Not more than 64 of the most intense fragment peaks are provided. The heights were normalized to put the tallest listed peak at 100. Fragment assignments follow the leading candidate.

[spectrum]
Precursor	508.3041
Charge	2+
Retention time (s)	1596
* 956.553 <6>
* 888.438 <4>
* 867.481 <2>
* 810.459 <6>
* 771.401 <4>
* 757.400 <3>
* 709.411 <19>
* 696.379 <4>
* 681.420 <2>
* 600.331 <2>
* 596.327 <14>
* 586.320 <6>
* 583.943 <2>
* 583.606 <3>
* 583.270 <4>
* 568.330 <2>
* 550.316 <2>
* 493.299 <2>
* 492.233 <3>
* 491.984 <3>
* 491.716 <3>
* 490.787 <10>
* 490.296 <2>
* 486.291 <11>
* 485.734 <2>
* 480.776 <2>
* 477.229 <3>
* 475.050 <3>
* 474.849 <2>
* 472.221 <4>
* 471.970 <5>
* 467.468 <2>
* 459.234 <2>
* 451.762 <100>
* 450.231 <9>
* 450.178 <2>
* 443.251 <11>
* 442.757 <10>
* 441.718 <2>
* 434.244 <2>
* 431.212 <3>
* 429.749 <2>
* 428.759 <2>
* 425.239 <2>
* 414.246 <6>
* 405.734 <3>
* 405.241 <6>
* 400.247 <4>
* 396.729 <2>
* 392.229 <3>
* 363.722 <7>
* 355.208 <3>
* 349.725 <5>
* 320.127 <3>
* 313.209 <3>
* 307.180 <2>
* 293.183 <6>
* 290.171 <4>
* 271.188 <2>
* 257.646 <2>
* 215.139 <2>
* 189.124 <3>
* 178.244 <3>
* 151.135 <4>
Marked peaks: 189.124: y2 +GL, 290.171: y3 +T, 313.209: b2 +RR, 257.646: b4++ +SN, 307.180: b5++ +V, 363.722: b6++ +L, 414.246: b7++ +T, 442.757: b8++ +G, 596.327: b5-NH3, 709.411: b6-NH3, 355.208: b6-NH3++, 810.459: b7-NH3, 405.241: b7-H2O++, 405.734: b7-NH3++, 867.481: b8-NH3, 434.244: b8-NH3++
Rank 1: RRSNVLTGL [99%]
Molecular formula: C42H78N16O13 | Calculated mass: 1014.5934 Da | Mass error: +0.2 ppm | Intensity explained: 25% | Bonds covered: 6 of 8 | From protein: E3 SUMO-protein ligase CBX4 (CBX4, O00257) | Observed mass: 1014.594 Da | Stretches of unproven order: S3-N4

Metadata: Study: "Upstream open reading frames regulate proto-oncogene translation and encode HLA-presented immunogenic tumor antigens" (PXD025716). Sample from Homo sapiens. HLA class I immunoaffinity purification with pan-HLA antibody W6/32 from CD34-enriched progenitor cells; peptides separated on 25 cm PepMap nano-LC column, 90 min gradient, Orbitrap Fusion Lumos, data-dependent top-speed CID, m/z 400–650. Experimental condition: material: CD34-enriched hematopoietic progenitor cells from mobilized blood; clinical group: benign (no hematological malignancy); extract: HLA class I peptides (W6/32 immunoaffinity); method: nano-LC-MS/MS, Orbitrap Fusion Lumos, CID, positive. Protease digestion: not performed. Fragmented using CID.